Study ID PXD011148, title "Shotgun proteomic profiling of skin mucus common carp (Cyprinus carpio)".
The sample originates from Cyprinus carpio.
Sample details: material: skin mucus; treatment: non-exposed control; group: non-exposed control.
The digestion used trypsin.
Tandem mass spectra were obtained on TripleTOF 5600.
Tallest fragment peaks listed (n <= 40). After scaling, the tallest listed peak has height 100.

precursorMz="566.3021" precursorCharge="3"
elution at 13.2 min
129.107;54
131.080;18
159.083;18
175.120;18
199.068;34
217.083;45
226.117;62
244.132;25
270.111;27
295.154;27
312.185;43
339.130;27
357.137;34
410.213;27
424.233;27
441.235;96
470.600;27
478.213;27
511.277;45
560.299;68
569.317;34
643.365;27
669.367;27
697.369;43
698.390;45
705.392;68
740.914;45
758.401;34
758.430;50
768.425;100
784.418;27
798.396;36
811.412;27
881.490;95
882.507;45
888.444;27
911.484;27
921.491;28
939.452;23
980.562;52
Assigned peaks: 175.12 (y1); 199.07 (b2-18); 217.08 (b2); 270.11 (b3-18); 295.15 (y2-17); 357.14 (b4-18); 470.60 (y12^3+); 560.30 (precursor-18^3+); 569.32 (y4); 697.37 (y5); 705.39 (y12^2+); 740.91 (y13^2+); 768.43 (y6); 784.42 (y14^2+); 798.40 (b8-18); 881.49 (y7); 911.48 (b9-18); 980.56 (y8)
Likeliest peptide: ESASVDKVLAQKEHR (prob. 0.99)
Modifications: none; Formula: C71H121N23O25; Backbone bonds with an ion: 9 of 14; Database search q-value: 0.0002; From protein: Heterogeneous nuclear ribonucleoprotein A/B (LOC109102215, A0A8C1TRK7)